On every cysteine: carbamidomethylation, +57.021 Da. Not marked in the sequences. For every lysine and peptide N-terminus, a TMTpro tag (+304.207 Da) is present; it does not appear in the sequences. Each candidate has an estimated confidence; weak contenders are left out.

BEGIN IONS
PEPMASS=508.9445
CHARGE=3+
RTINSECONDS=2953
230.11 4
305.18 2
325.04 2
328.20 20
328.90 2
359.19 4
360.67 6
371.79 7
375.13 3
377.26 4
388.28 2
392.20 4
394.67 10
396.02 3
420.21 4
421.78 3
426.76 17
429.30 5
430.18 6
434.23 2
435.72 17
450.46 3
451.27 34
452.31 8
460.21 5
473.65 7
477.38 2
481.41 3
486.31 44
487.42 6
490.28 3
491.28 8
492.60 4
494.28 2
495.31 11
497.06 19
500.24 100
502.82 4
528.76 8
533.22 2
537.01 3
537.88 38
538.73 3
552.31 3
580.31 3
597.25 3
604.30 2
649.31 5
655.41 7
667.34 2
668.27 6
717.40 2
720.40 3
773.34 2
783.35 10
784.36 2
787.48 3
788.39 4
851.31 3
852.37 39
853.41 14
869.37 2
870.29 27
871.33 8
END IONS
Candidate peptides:
* EYADSFGK | 0.99
Modified residues: only the fixed ones
Elemental formula: C57[13C]14H107N11[15N]4O21
Calculated mass: 1523.8117 Da
Bonds covered: 5 of 7
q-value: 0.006
From protein: Ethanolamine-phosphate cytidylyltransferase (PCYT2, Q99447)
Position in protein: 172-179
Measured neutral mass: 1523.812 Da
Order taken from the database: E1-Y2, F6-G7
Assigned peaks:
451.27 → y_1
655.41 → y_3
328.20 → y_3^2+
371.79 → y_4^2+
429.30 → y_5^2+
597.25 → b_2
668.27 → b_3
783.35 → b_4
870.29 → b_5
435.72 → b_5^2+
537.88 → b_7^2+
490.28 → y_2-H2O
491.28 → y_2-NH3
852.37 → b_5-H2O
426.76 → b_5-H2O^2+
500.24 → b_6-H2O^2+
528.76 → b_7-H2O^2+
452.31 → y_1 M+1
784.36 → b_4 M+1
853.41 → b_5-H2O M+1
871.33 → b_5 M+1

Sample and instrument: This one is from Homo sapiens. Sample details: material: retina (macular punch inferior to fovea); mixed in multiplex: post-mortem interval 12 h and 18 h, 7 donors; fraction: high pH fraction 23% acetonitrile. Enzyme used for proteolysis: trypsin. Mass spectrometer Orbitrap Eclipse, fragmentation CID. Fragment masses are of low resolution, good to about 0.5 m/z.